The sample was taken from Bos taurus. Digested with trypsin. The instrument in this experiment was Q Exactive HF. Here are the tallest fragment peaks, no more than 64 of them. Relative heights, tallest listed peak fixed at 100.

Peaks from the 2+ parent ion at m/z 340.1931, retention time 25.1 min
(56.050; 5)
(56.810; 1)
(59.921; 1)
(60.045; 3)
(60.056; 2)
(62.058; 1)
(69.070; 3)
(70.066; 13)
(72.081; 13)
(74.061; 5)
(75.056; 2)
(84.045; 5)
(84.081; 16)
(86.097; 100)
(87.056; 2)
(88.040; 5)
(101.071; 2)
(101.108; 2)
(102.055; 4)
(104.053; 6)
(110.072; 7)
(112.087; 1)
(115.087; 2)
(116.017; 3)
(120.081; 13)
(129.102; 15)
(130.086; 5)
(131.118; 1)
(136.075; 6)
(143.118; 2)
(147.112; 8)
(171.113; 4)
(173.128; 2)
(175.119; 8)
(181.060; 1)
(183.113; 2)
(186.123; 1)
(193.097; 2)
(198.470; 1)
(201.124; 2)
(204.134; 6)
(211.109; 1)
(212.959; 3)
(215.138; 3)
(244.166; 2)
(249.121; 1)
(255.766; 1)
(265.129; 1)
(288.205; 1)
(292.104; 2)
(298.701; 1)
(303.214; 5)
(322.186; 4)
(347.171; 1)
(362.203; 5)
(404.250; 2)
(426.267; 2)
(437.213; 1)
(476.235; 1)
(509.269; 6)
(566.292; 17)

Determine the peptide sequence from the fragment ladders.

Precursor neutral mass is 678.372 Da (m/z 340.1931, charge state 2+).

Reading the y ions from the C-terminus, with water plus a proton (19.018) as the start:
y1 147.112: +128.094 = K
y2 204.134: +57.022 = G
y4 362.203: +158.069 = a gap, perhaps A + S, or G + T
y5 509.269: +147.066 = F
y6 566.292: +57.023 = G
MH+ minus the last y ion: 113.09 = L/I

These singly charged ions give only part of the sequence: LGF<158.069>GK. Leu and Ile weigh the same, so both are written L.

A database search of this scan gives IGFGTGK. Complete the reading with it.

Gap 158.069 -> GT (158.069)
Whole peptide: calculated 678.370 Da, measured 678.372.

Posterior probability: 98%
Annotated peaks:
imm. T 74.061
imm. K-NH3 84.081
imm. L/I 86.097
imm. K 101.108
imm. F 120.081
y1-H2O 129.102
y1-NH3 130.086
a2 143.118
y1 147.112
b2 171.113
y2-H2O 186.123
y2 204.134
y4 362.203
y5 509.269
y6 566.292